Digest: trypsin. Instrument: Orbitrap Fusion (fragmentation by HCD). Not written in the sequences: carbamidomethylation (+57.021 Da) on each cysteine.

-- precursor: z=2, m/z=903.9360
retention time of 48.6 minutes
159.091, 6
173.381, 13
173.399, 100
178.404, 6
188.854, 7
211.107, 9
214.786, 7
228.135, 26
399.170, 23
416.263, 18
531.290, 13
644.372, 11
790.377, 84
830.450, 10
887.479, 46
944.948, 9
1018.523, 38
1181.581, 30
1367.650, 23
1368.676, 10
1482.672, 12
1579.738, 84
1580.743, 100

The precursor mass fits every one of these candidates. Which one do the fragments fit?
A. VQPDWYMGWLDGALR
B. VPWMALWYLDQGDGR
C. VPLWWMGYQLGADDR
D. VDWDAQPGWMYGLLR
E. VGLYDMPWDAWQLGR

Selected: A, VQPDWYMGWLDGALR. Count the b and y ions that match: 12 for A, 0 for B, 0 for C, 0 for D and 0 for E.

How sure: 99%
Interpreted peaks: 416.263 is y4, 531.290 is y5 +D, 644.372 is y6 +L, 830.450 is y7 +W, 887.479 is y8 +G, 1018.523 is y9 +M, 1181.581 is y10 +Y, 1367.650 is y11 +W, 1482.672 is y12 +D, 1579.738 is y13 +P, 790.377 is y13^2, 228.135 is b2 +VQ, 211.107 is b2-NH3, 399.170 is internal PDW, 159.091 is Imm-W, 1580.743 is y13+i